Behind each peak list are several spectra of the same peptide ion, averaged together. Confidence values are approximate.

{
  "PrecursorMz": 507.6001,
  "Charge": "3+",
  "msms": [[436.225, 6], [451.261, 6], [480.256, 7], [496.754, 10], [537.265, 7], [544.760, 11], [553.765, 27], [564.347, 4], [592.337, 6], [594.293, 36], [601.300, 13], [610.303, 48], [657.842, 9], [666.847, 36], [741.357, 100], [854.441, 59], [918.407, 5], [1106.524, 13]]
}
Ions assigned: 741.357: y6, 854.441: y7, 610.303: y10++, 594.293: y5, 666.847: y11++, 553.765: y9++, 601.300: y10-H2O++, 1106.524: y9, 544.760: y9-H2O++, 657.842: y11-H2O++, 537.265: y4, 436.225: y3
Possible peptides:
- STLLN[Deamidated]HLFGTNFR [0.99]
Elemental formula: C69H105N19O20 | Share of listed intensity explained: 91% | Stretches of unproven order: S1-T2, N5-H6, N11-R13

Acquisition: Species sampled: Zea mays. Note that fragmentation was by CID.